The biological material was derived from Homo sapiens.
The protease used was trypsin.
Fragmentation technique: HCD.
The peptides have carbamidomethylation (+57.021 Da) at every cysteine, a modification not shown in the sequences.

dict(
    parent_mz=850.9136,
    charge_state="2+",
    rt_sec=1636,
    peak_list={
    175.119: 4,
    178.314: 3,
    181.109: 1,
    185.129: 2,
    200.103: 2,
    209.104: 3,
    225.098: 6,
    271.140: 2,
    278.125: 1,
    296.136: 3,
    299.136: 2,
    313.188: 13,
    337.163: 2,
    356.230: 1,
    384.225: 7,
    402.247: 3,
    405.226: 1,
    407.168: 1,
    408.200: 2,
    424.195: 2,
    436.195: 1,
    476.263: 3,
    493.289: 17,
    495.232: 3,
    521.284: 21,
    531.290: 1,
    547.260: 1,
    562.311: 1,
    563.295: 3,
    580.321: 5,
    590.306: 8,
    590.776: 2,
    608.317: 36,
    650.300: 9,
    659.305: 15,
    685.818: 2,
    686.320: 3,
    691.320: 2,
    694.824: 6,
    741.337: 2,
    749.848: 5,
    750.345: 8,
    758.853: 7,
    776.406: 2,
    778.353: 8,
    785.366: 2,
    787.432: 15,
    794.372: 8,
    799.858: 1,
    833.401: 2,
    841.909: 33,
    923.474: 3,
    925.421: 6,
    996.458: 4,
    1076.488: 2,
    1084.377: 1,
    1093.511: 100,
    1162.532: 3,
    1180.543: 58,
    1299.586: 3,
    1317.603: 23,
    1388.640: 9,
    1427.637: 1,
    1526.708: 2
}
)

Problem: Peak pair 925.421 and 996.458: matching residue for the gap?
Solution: gap=71.037; residue=alanine (A); residue mass=71.037

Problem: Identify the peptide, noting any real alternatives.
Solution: {"IAQAHSPAFSCEQVR": 0.99}

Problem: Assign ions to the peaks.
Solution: y1 at 175.119, internal-AH-CO at 181.109, b2 at 185.129, internal-AQ at 200.103, internal-AH at 209.104, internal-HS at 225.098, internal-AQA at 271.140, internal-AHS-H2O at 278.125, internal-AHS at 296.136, b3 at 313.188, internal-QAH at 337.163, a4 at 356.230, b4 at 384.225, y3 at 402.247, internal-AQAH at 408.200, internal-QAHS at 424.195, a5 at 493.289, b5 at 521.284, y4 at 531.290, y9++ at 547.260, a6 at 580.321, b6-H2O at 590.306, y10++ at 590.776, b6 at 608.317, b12++ at 650.300, y11++ at 659.305, y12-H2O++ at 685.818, y12-H2O++ 13C at 686.320, y5 at 691.320, y12++ at 694.824, y13-H2O++ at 749.848, y13-NH3++ at 750.345, y13++ at 758.853, b8 at 776.406, y6 at 778.353, y14-H2O++ at 785.366, y14++ at 794.372, p-H2O++ at 841.909, b9 at 923.474, y7 at 925.421, y8 at 996.458, y9-NH3 at 1076.488, y9 at 1093.511, y10-H2O at 1162.532, y10 at 1180.543, b12 at 1299.586, y11 at 1317.603, y12 at 1388.640, b13 at 1427.637, b14 at 1526.708

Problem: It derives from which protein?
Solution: Monocyte differentiation antigen CD14 (CD14, P08571), residues 177 to 191.

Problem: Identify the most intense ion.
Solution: m/z 1093.511 = y9; the last 9 residues (PAFSCEQVR), charge 1+.

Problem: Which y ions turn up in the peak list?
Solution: y1, y3, y4, y5, y6, y7, y8, y9, y10, y11, y12, y13 and y14.

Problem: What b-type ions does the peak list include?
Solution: b2, b3, b4, b5, b6, b8, b9, b12, b13 and b14.